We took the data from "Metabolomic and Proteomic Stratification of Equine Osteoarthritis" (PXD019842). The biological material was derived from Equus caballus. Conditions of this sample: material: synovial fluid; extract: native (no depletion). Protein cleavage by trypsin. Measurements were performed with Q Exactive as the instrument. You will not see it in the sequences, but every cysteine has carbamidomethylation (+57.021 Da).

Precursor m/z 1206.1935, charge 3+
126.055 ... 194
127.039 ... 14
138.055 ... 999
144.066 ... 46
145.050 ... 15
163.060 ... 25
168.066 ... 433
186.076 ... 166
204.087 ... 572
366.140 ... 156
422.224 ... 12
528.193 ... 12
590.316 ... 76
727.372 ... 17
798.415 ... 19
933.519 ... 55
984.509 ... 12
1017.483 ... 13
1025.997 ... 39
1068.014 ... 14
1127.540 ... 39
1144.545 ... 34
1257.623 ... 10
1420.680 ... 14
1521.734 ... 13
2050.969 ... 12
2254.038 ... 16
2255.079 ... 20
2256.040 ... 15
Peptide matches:
1. SSLNQTYICSVAHPASSTK, glycosylated (about 1566 Da of glycan, composition uncertain) (0.90)
Annotation:
ox HexNAc fragment	138.055
ox HexNAc	204.087
ox HexNAc-2H2O	168.066
ox HexNAc-H2O	186.076
ox HexHexNAc	366.140
y6	590.316
ox HexNAc fragment	144.066
Y1++	1127.540
Y0++	1025.997
y11	1144.545
y8	798.415
y7	727.372
y13	1420.680
y14	1521.734
y10	984.509
y4	422.224
ox Hex2HexNAc	528.193
Y0	2050.969
y12	1257.623